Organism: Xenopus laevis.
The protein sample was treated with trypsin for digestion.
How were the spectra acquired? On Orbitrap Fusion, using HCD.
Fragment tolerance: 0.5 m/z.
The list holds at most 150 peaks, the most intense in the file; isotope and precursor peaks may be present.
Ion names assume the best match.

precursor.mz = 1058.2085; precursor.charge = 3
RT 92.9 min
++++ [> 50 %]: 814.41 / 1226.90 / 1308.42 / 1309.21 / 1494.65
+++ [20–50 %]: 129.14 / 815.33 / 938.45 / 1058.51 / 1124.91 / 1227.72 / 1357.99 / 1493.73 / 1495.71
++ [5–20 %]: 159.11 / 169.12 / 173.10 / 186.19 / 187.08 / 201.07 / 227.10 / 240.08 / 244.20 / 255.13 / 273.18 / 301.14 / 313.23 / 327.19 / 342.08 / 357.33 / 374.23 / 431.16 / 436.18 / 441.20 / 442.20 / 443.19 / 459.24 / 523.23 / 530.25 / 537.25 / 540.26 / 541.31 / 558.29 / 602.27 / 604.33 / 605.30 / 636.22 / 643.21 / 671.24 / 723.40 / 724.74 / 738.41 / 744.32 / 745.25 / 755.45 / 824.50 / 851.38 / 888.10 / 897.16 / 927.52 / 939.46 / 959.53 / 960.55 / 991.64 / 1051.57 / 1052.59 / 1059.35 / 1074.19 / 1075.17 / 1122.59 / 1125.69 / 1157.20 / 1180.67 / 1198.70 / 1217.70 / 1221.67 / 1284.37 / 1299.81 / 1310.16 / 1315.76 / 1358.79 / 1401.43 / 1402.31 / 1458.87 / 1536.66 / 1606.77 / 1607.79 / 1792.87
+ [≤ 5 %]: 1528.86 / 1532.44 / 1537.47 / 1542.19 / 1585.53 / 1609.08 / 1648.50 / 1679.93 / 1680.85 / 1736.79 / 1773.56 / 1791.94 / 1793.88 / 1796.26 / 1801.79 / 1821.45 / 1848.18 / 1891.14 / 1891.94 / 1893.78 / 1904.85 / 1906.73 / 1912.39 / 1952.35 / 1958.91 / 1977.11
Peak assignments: [(159.11, "a2"), (169.12, "b2-H2O"), (187.08, "b2"), (240.08, "b3-H2O"), (431.16, "a5"), (436.18, "y4"), (441.20, "b5-H2O"), (459.24, "b5"), (530.25, "a6"), (537.25, "y5"), (540.26, "b6-H2O"), (558.29, "b6"), (636.22, "y6"), (723.40, "y7"), (851.38, "y8"), (938.45, "y9"), (939.46, "y9 iso1"), (1051.57, "y10"), (1052.59, "y10 iso1"), (1074.19, "y21^2+"), (1124.91, "y22^2+"), (1180.67, "y11"), (1226.90, "y24^2+"), (1308.42, "y25^2+"), (1357.99, "y26^2+"), (1401.43, "y27^2+"), (1493.73, "y14"), (1606.77, "y15"), (1607.79, "y15 iso1"), (1679.93, "b17"), (1680.85, "b17 iso1"), (1791.94, "y17"), (1891.14, "y18"), (1891.94, "y18 iso1")]
Hits:
1. VSANSVYGFTGAQVGKLPCLEISQSVTGFGR, firm
Formula: C140H222N38O44S; Error: +0.4 ppm; Cleavages seen: 19 of 30; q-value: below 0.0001; Measured neutral mass: 3171.604 Da